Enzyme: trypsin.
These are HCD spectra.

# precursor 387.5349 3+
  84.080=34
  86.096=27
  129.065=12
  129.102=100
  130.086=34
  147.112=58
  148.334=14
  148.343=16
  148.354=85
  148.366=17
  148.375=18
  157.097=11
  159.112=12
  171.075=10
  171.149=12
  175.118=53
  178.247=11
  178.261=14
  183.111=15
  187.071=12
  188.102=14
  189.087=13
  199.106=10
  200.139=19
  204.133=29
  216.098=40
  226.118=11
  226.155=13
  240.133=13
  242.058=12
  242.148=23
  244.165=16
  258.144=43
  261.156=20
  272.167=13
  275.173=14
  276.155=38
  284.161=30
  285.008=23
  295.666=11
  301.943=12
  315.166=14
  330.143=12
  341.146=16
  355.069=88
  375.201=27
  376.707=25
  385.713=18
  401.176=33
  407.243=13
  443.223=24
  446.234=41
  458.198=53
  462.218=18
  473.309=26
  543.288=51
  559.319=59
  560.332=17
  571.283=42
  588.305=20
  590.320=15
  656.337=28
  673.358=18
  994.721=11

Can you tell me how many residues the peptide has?
The peptide is 10 residues long.

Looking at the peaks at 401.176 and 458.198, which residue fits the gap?
The residue mass of glycine (G) is 57.021, which matches the gap of 57.022.

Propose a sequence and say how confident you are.
- REDGIKADEK, probability 99%

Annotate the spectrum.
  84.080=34 imm K-NH3
  86.096=27 imm L/I
  129.065=12 ?
  129.102=100 y1-H2O
  130.086=34 y1-NH3
  147.112=58 y1
  148.334=14 ?
  148.343=16 ?
  148.354=85 ?
  148.366=17 ?
  148.375=18 ?
  157.097=11 ?
  159.112=12 ?
  171.075=10 ?
  171.149=12 ?
  175.118=53 ?
  178.247=11 ?
  178.261=14 ?
  183.111=15 ?
  187.071=12 ?
  188.102=14 ?
  189.087=13 ?
  199.106=10 ?
  200.139=19 ?
  204.133=29 ?
  216.098=40 ?
  226.118=11 ?
  226.155=13 ?
  240.133=13 ?
  242.058=12 ?
  242.148=23 ?
  244.165=16 ?
  258.144=43 y2-H2O
  261.156=20 ?
  272.167=13 ?
  275.173=14 ?
  276.155=38 y2
  284.161=30 ?
  285.008=23 ?
  295.666=11 y5^2+
  301.943=12 ?
  315.166=14 KAD internal
  330.143=12 ?
  341.146=16 ?
  355.069=88 ?
  375.201=27 ?
  376.707=25 b7-H2O^2+
  385.713=18 b7^2+
  401.176=33 b3
  407.243=13 ?
  443.223=24 b8^2+
  446.234=41 ?
  458.198=53 b4
  462.218=18 y4
  473.309=26 ?
  543.288=51 a5
  559.319=59 ?
  560.332=17 ?
  571.283=42 b5
  588.305=20 ?
  590.320=15 y5
  656.337=28 ?
  673.358=18 ?
  994.721=11 ?

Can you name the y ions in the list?
y1, y2, y4 and y5.